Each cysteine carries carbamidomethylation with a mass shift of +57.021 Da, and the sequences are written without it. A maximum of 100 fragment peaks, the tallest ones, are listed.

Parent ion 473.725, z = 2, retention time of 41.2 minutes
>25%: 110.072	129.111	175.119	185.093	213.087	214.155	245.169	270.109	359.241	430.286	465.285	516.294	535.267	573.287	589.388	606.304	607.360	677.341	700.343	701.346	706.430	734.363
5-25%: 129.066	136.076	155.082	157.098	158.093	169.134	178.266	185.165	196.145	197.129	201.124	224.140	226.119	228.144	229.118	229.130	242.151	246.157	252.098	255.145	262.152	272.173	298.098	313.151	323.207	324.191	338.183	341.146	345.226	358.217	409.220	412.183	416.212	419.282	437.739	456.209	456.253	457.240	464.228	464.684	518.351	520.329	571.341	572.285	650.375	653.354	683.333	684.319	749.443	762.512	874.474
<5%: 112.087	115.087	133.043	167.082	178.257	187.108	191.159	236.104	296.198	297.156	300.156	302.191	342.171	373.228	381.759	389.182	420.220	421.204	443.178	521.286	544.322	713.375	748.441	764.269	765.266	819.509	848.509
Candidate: DPGAAASAMR 98%
Modifications: none
Theoretical neutral mass: 945.4338 Da
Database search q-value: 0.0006
Species: Rhizobium etli
Fragment annotation:
175.119 → y1
464.228 → y4
535.267 → y5
606.304 → y6
677.341 → y7
734.363 → y8
416.212 → y9++
213.087 → b2
270.109 → b3
341.146 → b4
412.183 → b5
158.093 → y1-NH3
252.098 → b3-H2O
185.093 → a2
313.151 → a4
226.119 → PGA internal
297.156 → PGAA internal
112.087 → immonium R-NH3

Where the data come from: Sample species: Rhizobium etli CFN 42. Protein digestion was performed with trypsin. Acquired on LTQ with HCD.